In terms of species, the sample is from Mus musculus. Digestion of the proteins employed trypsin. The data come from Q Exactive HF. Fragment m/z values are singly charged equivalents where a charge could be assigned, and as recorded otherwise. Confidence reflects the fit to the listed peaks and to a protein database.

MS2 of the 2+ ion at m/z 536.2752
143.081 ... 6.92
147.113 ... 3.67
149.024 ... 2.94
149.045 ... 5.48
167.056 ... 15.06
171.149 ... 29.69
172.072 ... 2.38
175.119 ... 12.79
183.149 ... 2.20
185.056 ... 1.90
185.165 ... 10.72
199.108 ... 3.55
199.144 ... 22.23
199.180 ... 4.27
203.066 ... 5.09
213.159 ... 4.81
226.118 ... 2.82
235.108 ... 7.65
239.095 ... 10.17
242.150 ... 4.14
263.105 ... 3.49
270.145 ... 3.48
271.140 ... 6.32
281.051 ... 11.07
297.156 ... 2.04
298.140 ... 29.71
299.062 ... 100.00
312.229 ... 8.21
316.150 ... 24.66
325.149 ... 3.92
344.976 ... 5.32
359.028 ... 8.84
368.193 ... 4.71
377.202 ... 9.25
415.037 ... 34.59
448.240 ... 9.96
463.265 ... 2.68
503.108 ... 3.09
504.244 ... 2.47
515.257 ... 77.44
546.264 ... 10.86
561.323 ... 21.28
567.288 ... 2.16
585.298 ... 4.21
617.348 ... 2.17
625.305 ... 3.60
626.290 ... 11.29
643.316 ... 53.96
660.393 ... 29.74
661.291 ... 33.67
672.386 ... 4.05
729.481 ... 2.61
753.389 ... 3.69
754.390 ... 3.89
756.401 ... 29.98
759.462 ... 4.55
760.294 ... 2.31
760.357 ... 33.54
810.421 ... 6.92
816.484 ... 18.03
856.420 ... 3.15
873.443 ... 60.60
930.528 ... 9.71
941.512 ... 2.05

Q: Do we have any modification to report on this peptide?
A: Nope.

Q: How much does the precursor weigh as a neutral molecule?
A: The calculation (m/z − 1.00728) × 2 returns 1070.536 Da.

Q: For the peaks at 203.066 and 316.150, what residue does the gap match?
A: gap=113.084; residue=leucine or isoleucine (L/I); residue mass=113.084

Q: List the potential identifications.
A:
  DSLIQPQDR, 0.99

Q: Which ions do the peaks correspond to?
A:
175.119  y1
515.257  y4
643.316  y5
756.401  y6
203.066  b2
316.150  b3
625.305  y5-H2O
626.290  y5-NH3
185.056  b2-H2O
298.140  b3-H2O